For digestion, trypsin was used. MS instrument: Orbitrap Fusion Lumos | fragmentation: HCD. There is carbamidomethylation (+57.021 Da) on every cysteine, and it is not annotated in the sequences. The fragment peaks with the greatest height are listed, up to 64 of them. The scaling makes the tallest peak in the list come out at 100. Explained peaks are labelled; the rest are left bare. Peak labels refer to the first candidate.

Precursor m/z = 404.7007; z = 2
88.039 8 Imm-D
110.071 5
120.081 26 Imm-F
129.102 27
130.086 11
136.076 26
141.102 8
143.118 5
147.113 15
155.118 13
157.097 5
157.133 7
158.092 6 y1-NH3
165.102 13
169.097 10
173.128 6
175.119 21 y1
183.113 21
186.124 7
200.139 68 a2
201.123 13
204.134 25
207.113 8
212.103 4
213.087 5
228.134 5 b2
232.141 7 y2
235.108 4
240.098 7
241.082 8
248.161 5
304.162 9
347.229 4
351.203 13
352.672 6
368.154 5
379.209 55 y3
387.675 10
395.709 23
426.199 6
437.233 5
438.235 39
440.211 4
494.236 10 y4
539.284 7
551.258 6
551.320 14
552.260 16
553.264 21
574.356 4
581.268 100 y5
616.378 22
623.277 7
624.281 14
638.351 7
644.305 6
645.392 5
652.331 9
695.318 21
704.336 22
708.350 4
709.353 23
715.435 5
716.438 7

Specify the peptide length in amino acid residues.
Residue count: 7.

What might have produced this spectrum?
NISDFGR
Estimated confidence: near certain
Could also be: none

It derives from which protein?
Histone-lysine N-methyltransferase EHMT1 (EHMT1, Q9H9B1), residues 240 to 246.

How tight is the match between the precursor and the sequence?
Theory gives m/z 404.7010; the error is then -0.8 ppm.

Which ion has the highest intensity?
The m/z 581.268 peak is y5, meaning the last 5 residues (SDFGR), charge 1+.